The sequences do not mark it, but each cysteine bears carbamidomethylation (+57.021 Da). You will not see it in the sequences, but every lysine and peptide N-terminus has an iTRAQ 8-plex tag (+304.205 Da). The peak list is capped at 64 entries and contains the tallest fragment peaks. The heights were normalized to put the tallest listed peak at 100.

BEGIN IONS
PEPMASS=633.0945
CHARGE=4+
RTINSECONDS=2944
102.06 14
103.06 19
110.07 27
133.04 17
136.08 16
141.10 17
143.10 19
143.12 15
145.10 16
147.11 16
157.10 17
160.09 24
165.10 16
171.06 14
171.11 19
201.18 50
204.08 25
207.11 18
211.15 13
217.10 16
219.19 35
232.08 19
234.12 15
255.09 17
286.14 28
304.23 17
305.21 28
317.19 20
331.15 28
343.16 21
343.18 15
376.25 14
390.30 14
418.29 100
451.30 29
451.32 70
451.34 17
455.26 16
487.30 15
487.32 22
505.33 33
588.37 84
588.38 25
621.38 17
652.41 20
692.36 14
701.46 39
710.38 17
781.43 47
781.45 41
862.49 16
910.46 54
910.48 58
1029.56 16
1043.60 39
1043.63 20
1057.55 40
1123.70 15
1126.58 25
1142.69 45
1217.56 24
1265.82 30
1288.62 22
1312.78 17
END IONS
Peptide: ISFEEFCAVVGGLDIHK (0.99)
Mods: only the fixed ones; Chemical formula: C101[13C]14H181N27[15N]2O32S; Share of listed intensity explained: 44%; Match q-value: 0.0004; Source protein: Calcineurin subunit B type 1 (Ppp3r1, Q63810); Protein positions: 148-164; Observed mass: 2528.349 Da; Residues whose order the peaks leave open: F3-E4, G11-D14
Fragment matches:
* 451.32 = y1
* 588.38 = y2
* 701.46 = y3
* 1043.60 = y7
* 1142.69 = y8
* 621.38 = y9++
* 1312.78 = y10
* 418.29 = b1
* 505.33 = b2
* 781.43 = b4
* 910.48 = b5
* 1057.55 = b6
* 1217.56 = b7
* 1288.62 = b8
* 487.32 = b2-H2O
* 390.30 = a1
* 286.14 = int. GLD
* 343.16 = int. GGLD
* 110.07 = H immonium
* 133.04 = C(cam) immonium
* 305.21 = tag ion

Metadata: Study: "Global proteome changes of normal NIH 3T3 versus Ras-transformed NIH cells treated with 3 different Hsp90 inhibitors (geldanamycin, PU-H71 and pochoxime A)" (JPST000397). Origin (species): Mus musculus. Sample details: material: cultured fibroblast cells; time: 24 h treatment; medium: DMEM with 10% fetal bovine serum; mixed in run: normal NIH-3T3 and Ras-transformed NIH-3T3 cells treated with vehicle (DMSO), geldanamycin, PU-H71 or pochoxime A. Proteins were digested with trypsin. Spectrometer: TripleTOF 5600.